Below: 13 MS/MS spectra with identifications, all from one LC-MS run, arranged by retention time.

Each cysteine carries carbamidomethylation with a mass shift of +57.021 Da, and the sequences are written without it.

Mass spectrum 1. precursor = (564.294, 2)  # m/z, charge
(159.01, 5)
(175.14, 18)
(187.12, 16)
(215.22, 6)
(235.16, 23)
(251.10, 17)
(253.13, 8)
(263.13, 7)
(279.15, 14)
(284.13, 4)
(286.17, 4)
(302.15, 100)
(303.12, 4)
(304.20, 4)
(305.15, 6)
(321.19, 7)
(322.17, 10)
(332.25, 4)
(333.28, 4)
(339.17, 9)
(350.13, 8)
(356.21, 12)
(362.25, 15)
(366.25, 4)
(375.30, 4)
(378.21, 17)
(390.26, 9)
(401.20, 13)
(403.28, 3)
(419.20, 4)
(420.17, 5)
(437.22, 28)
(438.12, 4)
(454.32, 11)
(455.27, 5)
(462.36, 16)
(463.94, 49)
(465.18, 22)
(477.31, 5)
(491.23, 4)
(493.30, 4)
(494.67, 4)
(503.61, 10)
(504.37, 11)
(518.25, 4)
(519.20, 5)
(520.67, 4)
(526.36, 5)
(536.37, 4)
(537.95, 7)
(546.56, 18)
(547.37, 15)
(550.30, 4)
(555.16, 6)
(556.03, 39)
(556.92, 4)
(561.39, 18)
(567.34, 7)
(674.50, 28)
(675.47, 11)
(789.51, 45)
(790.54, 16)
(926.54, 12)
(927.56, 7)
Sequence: SNHDLVSSIR
Posterior probability: 0.99
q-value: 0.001; Order taken from the database: S1-N2, S8-I9
Annotated peaks: y1 = 175.14, y3 = 375.30, y4 = 462.36, y5 = 561.39, y6 = 674.50, y7 = 789.51, y8 = 926.54, y8^2+ = 463.94, b3 = 339.17, b4 = 454.32, b5 = 567.34, b3-H2O = 321.19, b3-NH3 = 322.17, b4-NH3 = 437.22, b5-NH3 = 550.30, b4-NH3 isotope = 438.12, y6 isotope = 675.47, y7 isotope = 790.54, y8 isotope = 927.56

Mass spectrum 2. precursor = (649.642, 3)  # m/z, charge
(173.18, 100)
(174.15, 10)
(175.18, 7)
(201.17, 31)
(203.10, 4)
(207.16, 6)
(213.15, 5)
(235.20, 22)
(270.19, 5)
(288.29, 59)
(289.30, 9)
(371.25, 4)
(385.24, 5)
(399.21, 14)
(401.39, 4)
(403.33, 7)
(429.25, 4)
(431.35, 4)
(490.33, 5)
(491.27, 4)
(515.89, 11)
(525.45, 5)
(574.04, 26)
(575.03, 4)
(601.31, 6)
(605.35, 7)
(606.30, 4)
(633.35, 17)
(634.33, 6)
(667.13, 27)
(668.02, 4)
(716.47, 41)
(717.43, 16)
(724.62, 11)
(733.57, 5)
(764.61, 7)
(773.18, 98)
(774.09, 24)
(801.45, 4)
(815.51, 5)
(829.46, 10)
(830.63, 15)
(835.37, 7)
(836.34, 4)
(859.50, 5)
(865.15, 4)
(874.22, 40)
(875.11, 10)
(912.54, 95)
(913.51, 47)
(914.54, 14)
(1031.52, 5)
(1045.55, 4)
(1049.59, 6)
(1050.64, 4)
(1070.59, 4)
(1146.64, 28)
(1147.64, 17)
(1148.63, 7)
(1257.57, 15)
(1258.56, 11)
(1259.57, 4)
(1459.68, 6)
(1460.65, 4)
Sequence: SLSDPDGEPHPVPESDLR
Posterior probability: 0.99
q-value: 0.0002; Order taken from the database: S1-L2, S3-D4, G7-E8, P13-E14, S15-D16, L17-R18
Annotated peaks: y2 = 288.29, y4 = 490.33, y6 = 716.47, y7 = 815.51, y8 = 912.54, y9 = 1049.59, y9^2+ = 525.45, y10 = 1146.64, y10^2+ = 574.04, y12^2+ = 667.13, y13^2+ = 724.62, y14^3+ = 515.89, y16^2+ = 874.22, b2 = 201.17, b8 = 801.45, y5-H2O = 601.31, y16-H2O^2+ = 865.15, a2 = 173.18, y14^2+ or b15^2+ = 773.18, y15^2+ or b16^2+ = 830.63, y6 isotope = 717.43, y8 isotope = 913.51, y9 isotope = 1050.64, y10 isotope = 1147.64

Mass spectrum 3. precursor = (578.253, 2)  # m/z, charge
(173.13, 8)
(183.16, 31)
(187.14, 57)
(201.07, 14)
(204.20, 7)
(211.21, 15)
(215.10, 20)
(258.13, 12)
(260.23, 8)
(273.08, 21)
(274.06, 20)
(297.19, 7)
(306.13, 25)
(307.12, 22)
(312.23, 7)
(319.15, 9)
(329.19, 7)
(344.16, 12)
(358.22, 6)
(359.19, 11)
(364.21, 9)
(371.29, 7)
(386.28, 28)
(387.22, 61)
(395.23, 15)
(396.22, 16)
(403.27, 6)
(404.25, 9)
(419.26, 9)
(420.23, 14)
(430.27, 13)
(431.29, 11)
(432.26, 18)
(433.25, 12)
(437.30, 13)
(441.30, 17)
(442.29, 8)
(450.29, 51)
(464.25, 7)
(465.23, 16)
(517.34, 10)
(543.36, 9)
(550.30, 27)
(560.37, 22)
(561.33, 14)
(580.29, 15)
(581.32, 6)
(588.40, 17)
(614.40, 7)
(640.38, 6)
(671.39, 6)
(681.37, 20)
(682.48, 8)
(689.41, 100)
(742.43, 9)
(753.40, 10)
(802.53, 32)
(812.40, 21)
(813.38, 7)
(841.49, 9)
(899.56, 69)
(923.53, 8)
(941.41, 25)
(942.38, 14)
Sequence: DVEMTFNDGK
Posterior probability: 0.90
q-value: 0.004; Order taken from the database: D1-V2, G9-K10
Annotated peaks: y2 = 204.20, y3 = 319.15, y4 = 433.25, y5 = 580.29, y6 = 681.37, y7 = 812.40, y8 = 941.41, b2 = 215.10, b3 = 344.16, a2 = 187.14, y5 isotope = 581.32, y6 isotope = 682.48, y7 isotope = 813.38, y8 isotope = 942.38

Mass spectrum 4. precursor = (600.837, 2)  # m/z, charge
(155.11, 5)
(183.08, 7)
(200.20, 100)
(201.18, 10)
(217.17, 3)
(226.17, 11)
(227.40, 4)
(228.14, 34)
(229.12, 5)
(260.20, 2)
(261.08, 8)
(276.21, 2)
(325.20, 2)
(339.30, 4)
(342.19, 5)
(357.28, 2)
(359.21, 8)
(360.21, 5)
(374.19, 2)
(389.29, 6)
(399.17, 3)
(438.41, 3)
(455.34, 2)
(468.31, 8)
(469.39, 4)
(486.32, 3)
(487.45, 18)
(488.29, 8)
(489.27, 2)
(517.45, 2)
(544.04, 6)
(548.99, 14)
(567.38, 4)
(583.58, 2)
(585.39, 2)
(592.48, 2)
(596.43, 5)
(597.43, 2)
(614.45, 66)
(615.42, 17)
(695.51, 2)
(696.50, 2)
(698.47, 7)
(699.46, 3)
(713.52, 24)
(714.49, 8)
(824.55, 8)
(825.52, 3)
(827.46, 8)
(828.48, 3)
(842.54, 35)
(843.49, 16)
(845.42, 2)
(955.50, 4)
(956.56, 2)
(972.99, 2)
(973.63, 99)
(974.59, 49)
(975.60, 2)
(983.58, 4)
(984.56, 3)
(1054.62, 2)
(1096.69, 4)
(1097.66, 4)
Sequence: NIMEVPKLEK
Posterior probability: 0.99
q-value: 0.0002; Order taken from the database: none
Annotated peaks: y2 = 276.21, y3 = 389.29, y4 = 517.45, y5 = 614.45, y6 = 713.52, y7 = 842.54, y8 = 973.63, y8^2+ = 487.45, y9^2+ = 544.04, b2 = 228.14, b3 = 359.21, b4 = 488.29, b9 = 1054.62, y5-H2O = 596.43, y6-H2O = 695.51, y6-NH3 = 696.50, y7-H2O = 824.55, y8-H2O = 955.50, b3-NH3 = 342.19, a2 = 200.20, b4 isotope = 489.27, y5 isotope = 615.42, y6 isotope = 714.49, y7 isotope = 843.49, y8 isotope = 974.59

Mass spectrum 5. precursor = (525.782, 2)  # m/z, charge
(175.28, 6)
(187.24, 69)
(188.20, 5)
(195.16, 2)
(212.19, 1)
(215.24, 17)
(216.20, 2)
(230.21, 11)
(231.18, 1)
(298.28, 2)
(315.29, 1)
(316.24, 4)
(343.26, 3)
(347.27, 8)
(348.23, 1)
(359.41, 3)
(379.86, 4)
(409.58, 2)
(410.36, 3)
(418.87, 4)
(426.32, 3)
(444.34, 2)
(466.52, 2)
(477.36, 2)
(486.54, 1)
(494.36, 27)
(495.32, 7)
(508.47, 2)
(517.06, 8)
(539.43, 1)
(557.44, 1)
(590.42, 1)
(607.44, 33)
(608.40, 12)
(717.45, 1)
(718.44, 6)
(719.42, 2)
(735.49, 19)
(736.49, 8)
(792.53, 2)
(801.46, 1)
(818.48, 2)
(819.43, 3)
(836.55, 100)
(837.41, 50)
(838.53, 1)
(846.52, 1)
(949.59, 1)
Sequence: TITQLFGDR
Posterior probability: 0.99
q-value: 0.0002; Order taken from the database: T1-I2, G7-D8
Annotated peaks: y1 = 175.28, y3 = 347.27, y4 = 494.36, y5 = 607.44, y6 = 735.49, y7 = 836.55, y7^2+ = 418.87, b2 = 215.24, b3 = 316.24, b4 = 444.34, b5 = 557.44, y4-NH3 = 477.36, y6-NH3 = 718.44, y6-H2O^2+ = 359.41, y7-H2O = 818.48, y7-NH3 = 819.43, y8-H2O^2+ = 466.52, b4-H2O = 426.32, a2 = 187.24, precursor-H2O^2+ = 517.06, y4 isotope = 495.32, y5 isotope = 608.40, y6-NH3 isotope = 719.42, y6 isotope = 736.49, y7 isotope = 837.41

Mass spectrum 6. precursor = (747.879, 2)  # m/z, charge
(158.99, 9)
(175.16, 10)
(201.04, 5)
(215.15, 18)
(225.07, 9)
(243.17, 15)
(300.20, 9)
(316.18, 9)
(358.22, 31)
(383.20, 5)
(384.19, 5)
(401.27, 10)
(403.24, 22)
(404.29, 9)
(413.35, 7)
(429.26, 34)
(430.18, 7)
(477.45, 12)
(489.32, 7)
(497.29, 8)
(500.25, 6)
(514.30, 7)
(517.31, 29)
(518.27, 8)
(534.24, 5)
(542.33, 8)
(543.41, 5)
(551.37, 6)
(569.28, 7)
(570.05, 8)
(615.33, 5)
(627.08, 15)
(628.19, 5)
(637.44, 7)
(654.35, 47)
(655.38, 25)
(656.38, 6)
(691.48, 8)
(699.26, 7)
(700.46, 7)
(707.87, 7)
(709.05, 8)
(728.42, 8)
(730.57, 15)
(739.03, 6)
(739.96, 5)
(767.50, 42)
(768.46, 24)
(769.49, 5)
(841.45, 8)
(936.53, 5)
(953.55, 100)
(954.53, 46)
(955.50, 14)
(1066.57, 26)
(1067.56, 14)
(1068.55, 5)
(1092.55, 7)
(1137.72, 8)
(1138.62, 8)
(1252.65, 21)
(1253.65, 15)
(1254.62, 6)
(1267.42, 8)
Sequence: LEDAIWLHNPMR
Posterior probability: 0.99
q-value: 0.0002; Order taken from the database: P10-M11
Annotated peaks: y1 = 175.16, y3 = 403.24, y4 = 517.31, y5 = 654.35, y6 = 767.50, y6^2+ = 384.19, y7 = 953.55, y7^2+ = 477.45, y8 = 1066.57, y9 = 1137.72, y9^2+ = 569.28, y10 = 1252.65, y10^2+ = 627.08, y11^2+ = 691.48, b2 = 243.17, b3 = 358.22, b4 = 429.26, b5 = 542.33, b6 = 728.42, b7 = 841.45, b9 = 1092.55, y4-NH3 = 500.25, y7-NH3 = 936.53, b2-H2O = 225.07, a2 = 215.15, a4 = 401.27, a5 = 514.30, precursor-H2O^2+ = 739.03, W immonium = 158.99, b4 isotope = 430.18, y4 isotope = 518.27, y5 isotope = 655.38, y6 isotope = 768.46, y7 isotope = 954.53, y8 isotope = 1067.56, y10 isotope = 1253.65

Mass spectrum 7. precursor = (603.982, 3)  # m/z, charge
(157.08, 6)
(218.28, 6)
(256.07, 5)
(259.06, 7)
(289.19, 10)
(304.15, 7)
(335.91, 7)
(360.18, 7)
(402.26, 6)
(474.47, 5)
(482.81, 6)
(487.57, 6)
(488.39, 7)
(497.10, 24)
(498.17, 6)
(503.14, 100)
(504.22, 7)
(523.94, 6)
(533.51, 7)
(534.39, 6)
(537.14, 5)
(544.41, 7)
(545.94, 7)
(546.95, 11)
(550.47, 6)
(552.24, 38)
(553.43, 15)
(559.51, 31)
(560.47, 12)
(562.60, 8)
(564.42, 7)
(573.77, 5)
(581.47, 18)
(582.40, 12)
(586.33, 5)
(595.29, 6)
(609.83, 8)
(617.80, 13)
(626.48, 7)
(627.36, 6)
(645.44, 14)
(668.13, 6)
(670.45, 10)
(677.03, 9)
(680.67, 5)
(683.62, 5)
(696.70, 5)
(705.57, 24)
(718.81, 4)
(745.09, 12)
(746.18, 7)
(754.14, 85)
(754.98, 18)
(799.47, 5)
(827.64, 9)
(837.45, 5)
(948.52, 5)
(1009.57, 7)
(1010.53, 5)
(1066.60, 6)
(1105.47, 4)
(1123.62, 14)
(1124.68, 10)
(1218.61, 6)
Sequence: GVFPGTQGGPLEHMIAAK
Posterior probability: 0.99
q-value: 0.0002; Order taken from the database: G1-V2, P10-L11, H13-M14, A17-K18
Annotated peaks: y2 = 218.28, y3 = 289.19, y4 = 402.26, y6 = 670.45, y6^2+ = 335.91, y7 = 799.47, y9 = 1009.57, y10 = 1066.60, y11 = 1123.62, y11^2+ = 562.60, y12^2+ = 626.48, y13^2+ = 677.03, y14^2+ = 705.57, y15^2+ = 754.14, y15^3+ = 503.14, y16^2+ = 827.64, y16^3+ = 552.24, b2 = 157.08, b3 = 304.15, b6 = 559.51, y15-H2O^2+ = 745.09, y12-NH3^2+ or y12-H2O^2+ = 617.80, b6 isotope = 560.47, y9 isotope = 1010.53, y11 isotope = 1124.68

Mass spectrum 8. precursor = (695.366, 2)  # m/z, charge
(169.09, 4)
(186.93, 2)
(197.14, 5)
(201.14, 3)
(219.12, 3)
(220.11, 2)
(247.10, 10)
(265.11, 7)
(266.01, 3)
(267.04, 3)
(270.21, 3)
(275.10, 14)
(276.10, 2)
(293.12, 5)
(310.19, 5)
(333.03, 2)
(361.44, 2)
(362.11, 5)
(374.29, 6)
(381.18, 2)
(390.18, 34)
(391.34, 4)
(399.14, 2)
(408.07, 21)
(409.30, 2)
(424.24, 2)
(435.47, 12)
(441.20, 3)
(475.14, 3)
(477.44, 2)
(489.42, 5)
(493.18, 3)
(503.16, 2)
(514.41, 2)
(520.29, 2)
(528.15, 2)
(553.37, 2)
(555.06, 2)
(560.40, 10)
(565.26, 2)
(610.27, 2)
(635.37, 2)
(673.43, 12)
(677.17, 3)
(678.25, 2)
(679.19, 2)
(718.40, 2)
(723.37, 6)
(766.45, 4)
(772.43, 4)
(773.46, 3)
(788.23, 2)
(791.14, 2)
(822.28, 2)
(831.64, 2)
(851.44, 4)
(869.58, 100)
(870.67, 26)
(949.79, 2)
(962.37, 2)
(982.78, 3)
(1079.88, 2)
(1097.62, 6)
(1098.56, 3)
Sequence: EYDIPVIADGGIK
Posterior probability: 0.99
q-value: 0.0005; Order taken from the database: E1-Y2, G10-K13
Annotated peaks: y4 = 374.29, y5 = 489.42, y6 = 560.40, y7 = 673.43, y8 = 772.43, y9 = 869.58, y9^2+ = 435.47, y10 = 982.78, y11 = 1097.62, b2 = 293.12, b3 = 408.07, y9-H2O = 851.44, b2-H2O = 275.10, b3-H2O = 390.18, b4-H2O = 503.16, a2 = 265.11, a4 = 493.18, b3-H2O isotope = 391.34, y8 isotope = 773.46, y9 isotope = 870.67, y11 isotope = 1098.56

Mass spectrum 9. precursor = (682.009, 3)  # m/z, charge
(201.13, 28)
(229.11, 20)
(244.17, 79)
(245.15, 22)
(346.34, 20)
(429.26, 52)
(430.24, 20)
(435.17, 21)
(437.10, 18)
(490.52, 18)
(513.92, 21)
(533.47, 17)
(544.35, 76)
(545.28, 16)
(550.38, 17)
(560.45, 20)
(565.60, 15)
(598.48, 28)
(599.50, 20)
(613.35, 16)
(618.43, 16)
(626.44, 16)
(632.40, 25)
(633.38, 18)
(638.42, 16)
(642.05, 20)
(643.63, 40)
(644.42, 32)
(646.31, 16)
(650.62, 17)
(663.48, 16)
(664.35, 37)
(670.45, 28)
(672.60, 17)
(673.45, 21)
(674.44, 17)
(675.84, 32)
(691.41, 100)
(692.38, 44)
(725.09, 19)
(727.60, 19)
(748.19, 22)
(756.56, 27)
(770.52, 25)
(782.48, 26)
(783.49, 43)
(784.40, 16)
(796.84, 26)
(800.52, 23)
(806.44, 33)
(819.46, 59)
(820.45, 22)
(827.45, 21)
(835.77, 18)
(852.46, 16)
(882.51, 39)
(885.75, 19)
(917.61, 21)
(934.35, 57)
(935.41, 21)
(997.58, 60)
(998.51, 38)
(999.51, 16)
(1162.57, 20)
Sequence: GAQYLHLVDLDGAFDGQPK
Posterior probability: 0.99
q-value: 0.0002; Order taken from the database: G1-L5, G16-Q17, P18-K19
Annotated peaks: y2 = 244.17, y4 = 429.26, y5 = 544.35, y6 = 691.41, y6^2+ = 346.34, y8 = 819.46, y9 = 934.35, y11 = 1162.57, y14^2+ = 756.56, b5 = 533.47, b6 = 670.45, b7 = 783.49, b8 = 882.51, b9 = 997.58, b11^2+ = 613.35, b12^2+ = 642.05, b9-H2O^2+ = 490.52, a3 = 229.11, y4 isotope = 430.24, y5 isotope = 545.28, y6 isotope = 692.38, b7 isotope = 784.40, y8 isotope = 820.45, y9 isotope = 935.41, b9 isotope = 998.51

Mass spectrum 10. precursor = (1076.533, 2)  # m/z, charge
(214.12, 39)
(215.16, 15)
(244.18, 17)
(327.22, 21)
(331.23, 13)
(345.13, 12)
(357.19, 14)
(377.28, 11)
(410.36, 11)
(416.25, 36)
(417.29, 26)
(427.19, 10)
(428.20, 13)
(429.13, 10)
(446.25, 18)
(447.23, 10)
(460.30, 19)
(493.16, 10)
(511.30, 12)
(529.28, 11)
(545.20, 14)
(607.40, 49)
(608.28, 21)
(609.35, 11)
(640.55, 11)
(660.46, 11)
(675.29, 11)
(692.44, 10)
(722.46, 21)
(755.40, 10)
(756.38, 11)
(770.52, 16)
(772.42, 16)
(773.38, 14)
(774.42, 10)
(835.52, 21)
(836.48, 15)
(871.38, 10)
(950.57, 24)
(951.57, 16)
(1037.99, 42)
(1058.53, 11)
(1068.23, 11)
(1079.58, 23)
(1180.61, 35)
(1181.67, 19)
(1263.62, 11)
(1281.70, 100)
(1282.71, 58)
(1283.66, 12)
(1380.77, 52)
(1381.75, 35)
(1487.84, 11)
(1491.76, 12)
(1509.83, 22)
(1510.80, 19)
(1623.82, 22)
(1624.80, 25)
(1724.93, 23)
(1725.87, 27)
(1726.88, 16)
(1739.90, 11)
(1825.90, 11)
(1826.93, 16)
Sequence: VNLTTNEVTTEDLDFELAK
Posterior probability: 0.99
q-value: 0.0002; Order taken from the database: V1-N2, L17-K19
Annotated peaks: y3 = 331.23, y4 = 460.30, y5 = 607.40, y6 = 722.46, y7 = 835.52, y8 = 950.57, y9 = 1079.58, y10 = 1180.61, y11 = 1281.70, y12 = 1380.77, y13 = 1509.83, y14 = 1623.82, y15 = 1724.93, y16 = 1825.90, b2 = 214.12, b3 = 327.22, b4 = 428.20, b5 = 529.28, b7 = 772.42, b8 = 871.38, y11-H2O = 1263.62, y13-H2O = 1491.76, b4-H2O = 410.36, b5-H2O = 511.30, b7-NH3 = 755.40, y5 isotope = 608.28, y7 isotope = 836.48, y8 isotope = 951.57, y10 isotope = 1181.67, y11 isotope = 1282.71, y12 isotope = 1381.75, y13 isotope = 1510.80, y14 isotope = 1624.80, y15 isotope = 1725.87, y16 isotope = 1826.93

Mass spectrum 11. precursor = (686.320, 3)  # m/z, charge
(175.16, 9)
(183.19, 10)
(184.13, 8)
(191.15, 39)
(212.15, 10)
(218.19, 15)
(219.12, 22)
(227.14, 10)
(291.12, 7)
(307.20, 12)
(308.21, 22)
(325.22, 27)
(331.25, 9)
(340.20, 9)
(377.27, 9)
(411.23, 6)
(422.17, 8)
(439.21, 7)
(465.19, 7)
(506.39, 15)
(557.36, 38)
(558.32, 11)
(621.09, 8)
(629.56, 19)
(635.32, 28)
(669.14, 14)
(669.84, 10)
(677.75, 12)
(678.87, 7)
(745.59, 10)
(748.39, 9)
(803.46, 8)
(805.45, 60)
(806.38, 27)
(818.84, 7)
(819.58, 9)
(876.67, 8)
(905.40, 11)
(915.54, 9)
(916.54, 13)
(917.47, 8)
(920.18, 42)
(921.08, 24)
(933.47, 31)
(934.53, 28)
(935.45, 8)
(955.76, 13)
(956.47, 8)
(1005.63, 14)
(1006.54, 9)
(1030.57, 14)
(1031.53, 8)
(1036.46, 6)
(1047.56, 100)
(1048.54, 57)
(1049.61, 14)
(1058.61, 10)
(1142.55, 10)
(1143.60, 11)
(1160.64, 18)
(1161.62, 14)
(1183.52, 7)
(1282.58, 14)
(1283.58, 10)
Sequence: FASDFDMTHAMFVPEIAK
Posterior probability: 0.99
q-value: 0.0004; Order taken from the database: F1-A2, D6-T8, F12-V13, P14-E15, A17-K18
Annotated peaks: y2 = 218.19, y3 = 331.25, y5 = 557.36, y7 = 803.46, y8 = 934.53, y9 = 1005.63, y10 = 1142.55, y13^2+ = 745.59, y14^2+ = 818.84, y15^2+ = 876.67, y16^2+ = 920.18, b2 = 219.12, y8-H2O = 916.54, a2 = 191.15, y17^2+ or b17^2+ = 955.76, y5 isotope = 558.32, y8 isotope = 935.45, y9 isotope = 1006.54

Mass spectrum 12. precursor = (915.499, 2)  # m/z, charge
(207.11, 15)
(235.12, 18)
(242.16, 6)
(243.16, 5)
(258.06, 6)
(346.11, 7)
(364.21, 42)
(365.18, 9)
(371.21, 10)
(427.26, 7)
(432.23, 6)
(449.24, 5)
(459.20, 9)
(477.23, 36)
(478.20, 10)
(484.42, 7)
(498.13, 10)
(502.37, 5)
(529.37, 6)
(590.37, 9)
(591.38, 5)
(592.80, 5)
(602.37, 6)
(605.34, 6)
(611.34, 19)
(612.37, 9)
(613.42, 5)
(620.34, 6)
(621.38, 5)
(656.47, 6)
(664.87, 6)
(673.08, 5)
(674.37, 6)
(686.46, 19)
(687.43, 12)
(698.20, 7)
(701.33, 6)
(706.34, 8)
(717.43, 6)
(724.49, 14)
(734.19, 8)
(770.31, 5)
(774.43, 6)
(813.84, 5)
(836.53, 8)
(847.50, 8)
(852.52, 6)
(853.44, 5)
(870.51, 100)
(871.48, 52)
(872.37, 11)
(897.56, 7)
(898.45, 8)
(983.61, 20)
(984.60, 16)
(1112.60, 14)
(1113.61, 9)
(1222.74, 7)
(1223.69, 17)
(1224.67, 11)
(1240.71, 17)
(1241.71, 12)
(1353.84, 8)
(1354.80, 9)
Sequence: SFELIQEIPSPSEILK
Posterior probability: 0.99
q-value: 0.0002; Order taken from the database: S1-F2, P9-S10, E13-K16
Annotated peaks: y4 = 502.37, y6 = 686.46, y8 = 870.51, y9 = 983.61, y10 = 1112.60, y11 = 1240.71, y12 = 1353.84, y13^2+ = 734.19, b2 = 235.12, b3 = 364.21, b4 = 477.23, b5 = 590.37, b7 = 847.50, b11 = 1241.71, y2-H2O = 242.16, y4-H2O = 484.42, y8-H2O = 852.52, y11-H2O = 1222.74, b3-H2O = 346.11, b4-H2O = 459.20, b6-NH3 = 701.33, a2 = 207.11, a4 = 449.24, b11-H2O or y11-NH3 = 1223.69, b3 isotope = 365.18, b4 isotope = 478.20, y8 isotope = 871.48, y10 isotope = 1113.61

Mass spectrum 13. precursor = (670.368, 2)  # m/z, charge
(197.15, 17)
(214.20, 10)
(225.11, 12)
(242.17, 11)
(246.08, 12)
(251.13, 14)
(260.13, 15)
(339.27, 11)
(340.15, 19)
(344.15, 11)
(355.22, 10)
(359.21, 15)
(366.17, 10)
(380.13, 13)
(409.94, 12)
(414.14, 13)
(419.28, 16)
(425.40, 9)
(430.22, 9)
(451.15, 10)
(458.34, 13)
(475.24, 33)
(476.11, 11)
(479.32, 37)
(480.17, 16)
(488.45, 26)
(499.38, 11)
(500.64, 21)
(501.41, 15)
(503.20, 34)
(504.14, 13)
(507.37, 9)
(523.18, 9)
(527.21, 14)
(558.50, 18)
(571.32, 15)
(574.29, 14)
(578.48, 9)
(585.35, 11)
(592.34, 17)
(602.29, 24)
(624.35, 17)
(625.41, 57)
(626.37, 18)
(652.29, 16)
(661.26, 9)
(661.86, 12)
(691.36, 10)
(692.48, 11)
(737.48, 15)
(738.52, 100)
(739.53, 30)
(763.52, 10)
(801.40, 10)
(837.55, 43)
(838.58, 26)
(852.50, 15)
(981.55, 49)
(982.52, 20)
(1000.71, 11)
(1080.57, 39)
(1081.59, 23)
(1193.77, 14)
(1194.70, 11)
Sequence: (pyro)-QLDYVLHEVLK
Posterior probability: 0.99
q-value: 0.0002; Order taken from the database: Q1-L2
Annotated peaks: y2 = 260.13, y3 = 359.21, y4 = 488.45, y5 = 625.41, y6 = 738.52, y7 = 837.55, y7^2+ = 419.28, y8 = 1000.71, y9^2+ = 558.50, b2 = 225.11, b3 = 340.15, b4 = 503.20, b5 = 602.29, b7 = 852.50, b8 = 981.55, b9 = 1080.57, b10 = 1193.77, y2-H2O = 242.17, b5-NH3 = 585.35, a2 = 197.15, a4 = 475.24, a5 = 574.29, precursor-H2O^2+ = 661.26, b4 isotope = 504.14, y5 isotope = 626.37, y6 isotope = 739.53, y7 isotope = 838.58, b8 isotope = 982.52, b9 isotope = 1081.59, b10 isotope = 1194.70

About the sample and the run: Proteolytic enzyme: trypsin. MS/MS on Orbitrap Fusion Lumos, fragmentation by HCD. MS2 resolution: low (0.5 m/z tolerance).